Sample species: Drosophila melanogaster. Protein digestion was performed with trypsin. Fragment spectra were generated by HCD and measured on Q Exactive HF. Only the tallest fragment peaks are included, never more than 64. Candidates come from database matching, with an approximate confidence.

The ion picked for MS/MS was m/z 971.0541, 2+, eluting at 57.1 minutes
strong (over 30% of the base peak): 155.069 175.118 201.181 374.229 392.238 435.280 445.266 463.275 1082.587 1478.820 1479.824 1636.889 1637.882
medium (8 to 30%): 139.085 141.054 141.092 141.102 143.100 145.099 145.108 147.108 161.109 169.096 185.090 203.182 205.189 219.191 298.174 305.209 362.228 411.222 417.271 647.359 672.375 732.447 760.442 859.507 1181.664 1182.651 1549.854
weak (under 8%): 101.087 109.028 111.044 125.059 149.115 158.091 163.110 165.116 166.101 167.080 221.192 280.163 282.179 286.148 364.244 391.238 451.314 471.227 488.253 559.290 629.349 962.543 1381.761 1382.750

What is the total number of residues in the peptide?
The peptide is 16 residues long.

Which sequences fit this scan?
#1 (itraq8)-SAPSIVPALELANAQR 99%

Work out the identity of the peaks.
internal AP-CO: 141.102
y1-NH3: 158.091
internal PS-H2O: 167.080
internal AP: 169.096
y1: 175.118
internal PS: 185.090
internal PSI-H2O: 280.163
internal PAL: 282.179
y2-NH3: 286.148
internal PSI: 298.174
cleaved tag: 305.209
a1: 364.244
b1: 392.238
internal PALE: 411.222
a2: 435.280
b2-H2O: 445.266
b2: 463.275
y4-NH3: 471.227
y4: 488.253
y5: 559.290
b4-H2O: 629.349
b4: 647.359
y6: 672.375
a5: 732.447
b5: 760.442
b6: 859.507
parent-NH3²⁺: 962.543
y10: 1082.587
y11: 1181.664
y13: 1381.761
y14: 1478.820
y14 M+1: 1479.824
y15: 1549.854

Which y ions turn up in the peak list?
y1, y4, y5, y6, y10, y11, y13, y14 and y15.

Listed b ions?
b1, b2, b4, b5 and b6.

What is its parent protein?
60 kDa heat shock protein homolog 2, mitochondrial (Hsp60C, Q9VMN5), residues 253 to 268.